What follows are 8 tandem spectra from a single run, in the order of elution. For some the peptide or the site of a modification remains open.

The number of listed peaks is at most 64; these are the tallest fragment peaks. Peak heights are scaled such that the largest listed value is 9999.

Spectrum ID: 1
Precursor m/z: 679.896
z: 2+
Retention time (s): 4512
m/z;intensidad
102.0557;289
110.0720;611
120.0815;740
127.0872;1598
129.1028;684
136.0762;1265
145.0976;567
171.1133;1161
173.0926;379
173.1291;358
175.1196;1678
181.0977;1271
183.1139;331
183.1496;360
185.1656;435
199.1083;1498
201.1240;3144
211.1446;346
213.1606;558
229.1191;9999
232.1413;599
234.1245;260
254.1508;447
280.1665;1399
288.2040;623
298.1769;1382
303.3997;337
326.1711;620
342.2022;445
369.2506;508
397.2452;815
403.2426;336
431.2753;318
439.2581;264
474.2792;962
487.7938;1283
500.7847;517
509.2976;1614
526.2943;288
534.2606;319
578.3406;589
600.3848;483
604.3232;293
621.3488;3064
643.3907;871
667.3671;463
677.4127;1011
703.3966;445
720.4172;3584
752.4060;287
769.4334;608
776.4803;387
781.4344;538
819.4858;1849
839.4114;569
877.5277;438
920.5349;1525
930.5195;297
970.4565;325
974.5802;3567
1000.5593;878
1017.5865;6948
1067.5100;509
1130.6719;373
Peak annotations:
* 102.0557 = immonium E
* 120.0815 = immonium F
* 171.1133 = int PT-CO
* 175.1196 = y1
* 181.0977 = int PT-H2O
* 183.1496 = int IP-CO
* 199.1083 = int PT
* 201.1240 = a2
* 211.1446 = int IP
* 229.1191 = b2
* 232.1413 = y2
* 280.1665 = int PTV-H2O
* 298.1769 = int PTV
* 342.2022 = b3
* 397.2452 = int PTVV
* 403.2426 = y3
* 439.2581 = b4
* 474.2792 = y4
* 500.7847 = y9-NH3++
* 509.2976 = y9++
* 604.3232 = y5-NH3
* 621.3488 = y5
* 703.3966 = y6-NH3
* 720.4172 = y6
* 819.4858 = y7
* 920.5349 = y8
* 1000.5593 = y9-NH3
* 1017.5865 = y9
* 1130.6719 = y10
Ranking: {"VEIPTVVFAK[Carbamyl]GR": 0.90}

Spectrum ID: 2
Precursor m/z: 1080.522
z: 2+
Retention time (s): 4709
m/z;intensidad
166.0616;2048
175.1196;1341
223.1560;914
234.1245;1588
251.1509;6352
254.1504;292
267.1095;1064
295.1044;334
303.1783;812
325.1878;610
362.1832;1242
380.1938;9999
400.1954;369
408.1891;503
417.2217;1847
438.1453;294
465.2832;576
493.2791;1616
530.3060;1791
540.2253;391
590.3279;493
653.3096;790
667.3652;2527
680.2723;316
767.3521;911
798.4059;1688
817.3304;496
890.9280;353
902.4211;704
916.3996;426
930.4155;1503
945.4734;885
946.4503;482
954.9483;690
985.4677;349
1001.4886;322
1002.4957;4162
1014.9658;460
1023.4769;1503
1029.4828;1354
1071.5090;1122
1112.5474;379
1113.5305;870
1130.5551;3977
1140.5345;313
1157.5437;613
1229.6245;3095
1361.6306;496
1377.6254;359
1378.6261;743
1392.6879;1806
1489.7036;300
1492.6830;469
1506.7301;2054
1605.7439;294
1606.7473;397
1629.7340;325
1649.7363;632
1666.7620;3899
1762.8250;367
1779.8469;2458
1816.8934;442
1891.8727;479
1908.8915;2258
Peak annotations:
* 175.1196 = y1
* 223.1560 = a2
* 251.1509 = b2
* 267.1095 = int HE
* 303.1783 = y2
* 362.1832 = b3-H2O
* 380.1938 = b3
* 400.1954 = y3-NH3
* 417.2217 = y3
* 438.1453 = int C[Carbamidomethyl]NY
* 465.2832 = a4
* 493.2791 = b4
* 530.3060 = y4
* 540.2253 = int HEIC[Carbamidomethyl]
* 653.3096 = b5
* 667.3652 = y5
* 767.3521 = b6
* 798.4059 = y6
* 902.4211 = a7
* 930.4155 = b7
* 945.4734 = y7
* 954.9483 = y15++
* 985.4677 = y8-NH3
* 1001.4886 = a8
* 1002.4957 = y8
* 1014.9658 = y16-NH3++
* 1023.4769 = y16++
* 1029.4828 = b8
* 1071.5090 = precursor-NH3++
* 1113.5305 = y9-NH3
* 1130.5551 = y9
* 1157.5437 = b9
* 1229.6245 = y10
* 1361.6306 = b11
* 1392.6879 = y11
* 1489.7036 = y12-NH3
* 1492.6830 = b12
* 1506.7301 = y12
* 1629.7340 = b13
* 1649.7363 = y13-NH3
* 1666.7620 = y13
* 1762.8250 = y14-NH3
* 1779.8469 = y14
* 1891.8727 = y15-NH3
* 1908.8915 = y15
Ranking: {"IHEIC[Carbamidomethyl]NYVQGFMHLNQR at M+1": 0.99}

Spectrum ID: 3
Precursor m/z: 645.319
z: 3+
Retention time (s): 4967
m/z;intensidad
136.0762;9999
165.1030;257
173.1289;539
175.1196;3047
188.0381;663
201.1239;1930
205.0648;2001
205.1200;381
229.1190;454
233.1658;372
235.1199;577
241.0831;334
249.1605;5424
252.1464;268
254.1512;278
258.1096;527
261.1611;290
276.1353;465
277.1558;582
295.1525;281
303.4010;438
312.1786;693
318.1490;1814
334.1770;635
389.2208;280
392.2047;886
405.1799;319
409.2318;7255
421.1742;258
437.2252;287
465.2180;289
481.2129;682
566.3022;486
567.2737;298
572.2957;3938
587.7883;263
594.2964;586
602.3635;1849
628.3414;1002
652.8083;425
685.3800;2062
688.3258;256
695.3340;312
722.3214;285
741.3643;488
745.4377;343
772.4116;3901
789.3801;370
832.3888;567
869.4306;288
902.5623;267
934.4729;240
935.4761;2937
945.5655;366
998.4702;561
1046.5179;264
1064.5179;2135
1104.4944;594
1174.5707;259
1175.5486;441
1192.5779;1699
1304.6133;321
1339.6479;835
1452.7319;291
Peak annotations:
* 136.0762 = immonium Y
* 173.1289 = int SL-CO
* 175.1196 = y1
* 201.1239 = int SL
* 205.0648 = int GM[Oxidation]
* 205.1200 = y3++
* 233.1658 = int LF-CO
* 235.1199 = int PH
* 249.1605 = a2
* 258.1096 = int QE
* 261.1611 = int LF
* 276.1353 = int FQ
* 277.1558 = b2
* 295.1525 = y2-NH3
* 312.1786 = y2
* 318.1490 = int IGM[Oxidation]
* 334.1770 = b3
* 389.2208 = int LFQ
* 392.2047 = y3-NH3
* 405.1799 = int FQE
* 409.2318 = y3
* 421.1742 = int QEY
* 465.2180 = int GM[Oxidation]LF
* 481.2129 = b4
* 566.3022 = a5
* 572.2957 = y4
* 587.7883 = y9-H2O++
* 594.2964 = b5
* 685.3800 = y5
* 741.3643 = b6
* 772.4116 = y6
* 869.4306 = b7
* 934.4729 = b8-CH4SO
* 935.4761 = y7
* 998.4702 = b8
* 1046.5179 = y8-H2O
* 1064.5179 = y8
* 1174.5707 = y9-H2O
* 1175.5486 = y9-NH3
* 1192.5779 = y9
* 1339.6479 = y10
* 1452.7319 = y11
Ranking: {"YIGM[Oxidation]LFQEYSLYPHR at M+1": 0.99}

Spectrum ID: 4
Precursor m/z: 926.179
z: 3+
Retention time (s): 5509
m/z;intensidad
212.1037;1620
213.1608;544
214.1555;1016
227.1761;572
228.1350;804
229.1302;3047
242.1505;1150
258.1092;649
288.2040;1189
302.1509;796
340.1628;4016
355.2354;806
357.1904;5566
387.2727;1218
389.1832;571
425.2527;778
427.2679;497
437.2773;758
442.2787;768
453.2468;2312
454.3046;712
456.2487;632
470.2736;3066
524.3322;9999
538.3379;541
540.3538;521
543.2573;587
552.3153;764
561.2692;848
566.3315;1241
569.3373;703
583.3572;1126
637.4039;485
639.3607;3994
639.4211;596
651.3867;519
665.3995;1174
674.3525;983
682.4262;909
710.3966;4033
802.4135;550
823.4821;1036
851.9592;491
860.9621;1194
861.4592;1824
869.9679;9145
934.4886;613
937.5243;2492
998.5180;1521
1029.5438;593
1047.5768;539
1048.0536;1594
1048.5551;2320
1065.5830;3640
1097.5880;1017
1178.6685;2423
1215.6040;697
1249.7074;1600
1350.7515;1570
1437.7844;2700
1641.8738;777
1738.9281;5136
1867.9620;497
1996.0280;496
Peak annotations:
* 212.1037 = b2-NH3
* 213.1608 = int IV
* 214.1555 = int QI-CO
* 227.1761 = int II
* 228.1350 = int NI
* 229.1302 = b2
* 242.1505 = int QI
* 258.1092 = int GAE
* 288.2040 = y2
* 302.1509 = int PGF
* 340.1628 = b3-NH3
* 355.2354 = int QII
* 357.1904 = b3
* 387.2727 = y3
* 389.1832 = int PGFS
* 442.2787 = a4
* 453.2468 = b4-NH3
* 454.3046 = int QIIV
* 470.2736 = b4
* 524.3322 = y4
* 561.2692 = int PGFSTA
* 566.3315 = b5-NH3
* 583.3572 = b5
* 639.3607 = y5
* 665.3995 = b6-NH3
* 682.4262 = b6
* 710.3966 = y6
* 823.4821 = y7
* 860.9621 = y16-H2O++
* 861.4592 = y16-NH3++
* 869.9679 = y16++
* 934.4886 = y17++
* 937.5243 = y8
* 998.5180 = y19++
* 1047.5768 = y9-H2O
* 1048.0536 = y20++
* 1048.5551 = y9-NH3
* 1065.5830 = y9
* 1097.5880 = y21++
* 1178.6685 = y10
* 1249.7074 = y11
* 1350.7515 = y12
* 1437.7844 = y13
* 1641.8738 = y15
* 1738.9281 = y16
* 1867.9620 = y17
* 1996.0280 = y19
Ranking: {"GK[Carbamyl]QIIVVGAEPGFSTAIQNIADHVIR": 0.85}

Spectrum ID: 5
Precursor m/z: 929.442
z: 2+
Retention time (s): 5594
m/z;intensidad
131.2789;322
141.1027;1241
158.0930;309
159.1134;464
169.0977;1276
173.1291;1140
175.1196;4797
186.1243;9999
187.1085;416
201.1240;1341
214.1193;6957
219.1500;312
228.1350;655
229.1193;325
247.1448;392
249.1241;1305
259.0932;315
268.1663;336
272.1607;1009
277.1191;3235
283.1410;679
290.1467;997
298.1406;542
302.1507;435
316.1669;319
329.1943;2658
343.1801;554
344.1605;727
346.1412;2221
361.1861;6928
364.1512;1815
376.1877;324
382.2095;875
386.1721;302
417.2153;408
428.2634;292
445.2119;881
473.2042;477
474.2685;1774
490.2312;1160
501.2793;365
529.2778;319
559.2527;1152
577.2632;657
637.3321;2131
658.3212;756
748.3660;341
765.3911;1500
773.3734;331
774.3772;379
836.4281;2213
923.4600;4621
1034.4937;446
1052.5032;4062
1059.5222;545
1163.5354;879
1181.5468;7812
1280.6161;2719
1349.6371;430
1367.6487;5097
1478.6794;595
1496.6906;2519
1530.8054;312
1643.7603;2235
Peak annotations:
* 158.0930 = y1-NH3
* 159.1134 = int SV-CO
* 169.0977 = int SV-H2O
* 175.1196 = y1
* 186.1243 = a2
* 187.1085 = int SV
* 201.1240 = int VE-CO
* 214.1193 = b2
* 219.1500 = int VF-CO
* 229.1193 = int VE
* 247.1448 = int VF
* 249.1241 = int FE-CO
* 259.0932 = int EE
* 277.1191 = int FE
* 290.1467 = y2
* 343.1801 = b3-H2O
* 344.1605 = b3-NH3
* 346.1412 = int FES-H2O
* 361.1861 = b3
* 364.1512 = int FES
* 376.1877 = int VFE
* 473.2042 = b4-NH3
* 474.2685 = y4
* 490.2312 = b4
* 559.2527 = b5-H2O
* 577.2632 = b5
* 637.3321 = y5
* 658.3212 = b6-H2O
* 748.3660 = y6-NH3
* 765.3911 = y6
* 836.4281 = y7
* 923.4600 = y8
* 1034.4937 = y9-H2O
* 1052.5032 = y9
* 1163.5354 = y10-H2O
* 1181.5468 = y10
* 1280.6161 = y11
* 1349.6371 = y12-H2O
* 1367.6487 = y12
* 1478.6794 = b13-H2O
* 1496.6906 = b13
* 1643.7603 = y14
Ranking: {"NVFESVEESAQYIADR at M+1": 0.99}

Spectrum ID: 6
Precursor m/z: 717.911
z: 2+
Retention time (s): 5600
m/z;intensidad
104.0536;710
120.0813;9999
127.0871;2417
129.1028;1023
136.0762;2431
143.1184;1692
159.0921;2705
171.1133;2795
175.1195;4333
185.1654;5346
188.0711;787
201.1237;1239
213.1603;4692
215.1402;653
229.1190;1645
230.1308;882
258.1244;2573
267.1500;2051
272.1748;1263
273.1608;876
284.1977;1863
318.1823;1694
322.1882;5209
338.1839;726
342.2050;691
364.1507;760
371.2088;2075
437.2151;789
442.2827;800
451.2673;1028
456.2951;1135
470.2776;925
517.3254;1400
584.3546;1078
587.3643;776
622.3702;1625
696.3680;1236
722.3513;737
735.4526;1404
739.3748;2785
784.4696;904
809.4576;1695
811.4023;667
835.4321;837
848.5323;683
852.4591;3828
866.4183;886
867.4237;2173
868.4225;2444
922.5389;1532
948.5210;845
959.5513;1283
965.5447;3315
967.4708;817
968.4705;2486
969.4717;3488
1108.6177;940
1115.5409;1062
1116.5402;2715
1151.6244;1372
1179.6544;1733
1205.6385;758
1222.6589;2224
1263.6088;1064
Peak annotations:
* 136.0762 = immonium Y
* 159.0921 = immonium W
* 175.1195 = y1
* 185.1654 = a2
* 213.1603 = b2
* 284.1977 = b3
* 338.1839 = y2
* 371.2088 = int IAW
* 442.2827 = a4
* 456.2951 = b8++
* 470.2776 = b4
* 722.3513 = y5-NH3
* 739.3748 = y5
* 835.4321 = y6-NH3
* 852.4591 = y6
* 948.5210 = y7-NH3
* 965.5447 = y7
* 1151.6244 = y8
* 1205.6385 = y9-NH3
* 1222.6589 = y9
Ranking: {"VIAWLLSKE[Carbamidomethyl]YR": 0.40, "VIAWLLSK[Carbamidomethyl]EYR": 0.35}
Positional isomers that this scan does not fully resolve.

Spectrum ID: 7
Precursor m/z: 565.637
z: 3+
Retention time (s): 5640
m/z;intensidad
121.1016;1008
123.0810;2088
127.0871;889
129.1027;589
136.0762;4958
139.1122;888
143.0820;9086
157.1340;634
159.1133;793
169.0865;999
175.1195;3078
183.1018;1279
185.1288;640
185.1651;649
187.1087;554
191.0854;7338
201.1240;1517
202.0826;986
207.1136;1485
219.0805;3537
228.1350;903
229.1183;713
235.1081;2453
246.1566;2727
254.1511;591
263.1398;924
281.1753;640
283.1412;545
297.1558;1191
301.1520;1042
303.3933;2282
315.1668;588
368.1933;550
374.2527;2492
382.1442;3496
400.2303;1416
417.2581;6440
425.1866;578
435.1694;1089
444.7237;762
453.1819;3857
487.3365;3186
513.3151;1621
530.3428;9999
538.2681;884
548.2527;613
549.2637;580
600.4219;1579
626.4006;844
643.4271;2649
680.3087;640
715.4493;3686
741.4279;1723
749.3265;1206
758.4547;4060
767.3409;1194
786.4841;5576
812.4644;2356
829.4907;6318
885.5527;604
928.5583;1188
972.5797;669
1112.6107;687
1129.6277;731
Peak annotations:
* 136.0762 = immonium Y
* 157.1340 = int AI-CO
* 159.1133 = int SV-CO
* 175.1195 = y1
* 185.1288 = int AI
* 187.1087 = int SV
* 191.0854 = a2
* 201.1240 = int DI-CO
* 202.0826 = int NS
* 207.1136 = int YA-CO
* 219.0805 = b2
* 228.1350 = int IN
* 229.1183 = int DI
* 235.1081 = int YA
* 246.1566 = y2
* 283.1412 = int NSV-H2O
* 297.1558 = int INS-H2O
* 301.1520 = int NSV
* 315.1668 = int INS
* 382.1442 = b3
* 400.2303 = y3-NH3
* 417.2581 = y3
* 425.1866 = a4
* 435.1694 = b4-H2O
* 453.1819 = b4
* 513.3151 = y4-NH3
* 530.3428 = y4
* 548.2527 = b5-H2O
* 626.4006 = y5-NH3
* 643.4271 = y5
* 680.3087 = b6
* 741.4279 = y6-NH3
* 749.3265 = b7-H2O
* 758.4547 = y6
* 767.3409 = b7
* 812.4644 = y7-NH3
* 829.4907 = y7
* 928.5583 = y8
* 1112.6107 = y10-NH3
* 1129.6277 = y10
Ranking: {"SMYAINSVADILK[Carbamyl]AR": 0.90}

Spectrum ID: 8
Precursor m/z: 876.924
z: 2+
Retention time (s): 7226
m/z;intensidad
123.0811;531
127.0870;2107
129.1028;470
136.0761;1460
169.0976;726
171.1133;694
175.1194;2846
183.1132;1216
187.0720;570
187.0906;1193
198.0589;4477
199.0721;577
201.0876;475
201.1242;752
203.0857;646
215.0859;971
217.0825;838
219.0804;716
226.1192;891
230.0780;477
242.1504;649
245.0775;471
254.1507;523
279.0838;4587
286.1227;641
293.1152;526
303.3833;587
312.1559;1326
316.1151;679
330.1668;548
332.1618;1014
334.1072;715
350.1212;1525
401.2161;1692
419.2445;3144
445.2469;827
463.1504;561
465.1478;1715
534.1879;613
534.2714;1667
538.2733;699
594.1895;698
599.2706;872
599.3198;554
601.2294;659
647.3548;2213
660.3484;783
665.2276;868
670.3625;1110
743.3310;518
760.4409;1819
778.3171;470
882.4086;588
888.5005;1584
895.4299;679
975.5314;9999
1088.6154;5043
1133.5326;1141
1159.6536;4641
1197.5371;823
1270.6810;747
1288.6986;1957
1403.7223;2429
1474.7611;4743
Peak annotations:
* 175.1194 = y1
* 183.1132 = int IS-H2O
* 187.0720 = int AD
* 201.0876 = int EA
* 201.1242 = int IS
* 215.0859 = b2-CH4SO
* 217.0825 = int DE-CO
* 219.0804 = int M[Oxidation]A
* 242.1504 = int QI
* 245.0775 = int DE
* 279.0838 = b2
* 286.1227 = b3-CH4SO
* 316.1151 = int ADE
* 334.1072 = int M[Oxidation]AD
* 350.1212 = b3
* 419.2445 = y3
* 463.1504 = int M[Oxidation]ADE
* 465.1478 = b4
* 534.2714 = y4
* 594.1895 = b5
* 601.2294 = b6-CH4SO
* 647.3548 = y5
* 665.2276 = b6
* 760.4409 = y6
* 778.3171 = b7
* 888.5005 = y7
* 975.5314 = y8
* 1088.6154 = y9
* 1159.6536 = y10
* 1270.6810 = y11-H2O
* 1288.6986 = y11
* 1403.7223 = y12
* 1474.7611 = y13
Ranking: {"MM[Oxidation]ADEAISQILDLMR": 0.60, "M[Oxidation]MADEAISQILDLMR": 0.35}
Positional isomers that this scan does not fully resolve.

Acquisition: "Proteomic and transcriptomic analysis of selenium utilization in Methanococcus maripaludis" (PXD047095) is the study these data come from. The sample was prepared from Methanococcus maripaludis. Experimental condition: strain: JJ (DSM 2067); genome: CP026606; material: cells; medium: McSe medium. Peptides were generated by digestion with trypsin. Instrument and fragmentation method: Q Exactive, HCD.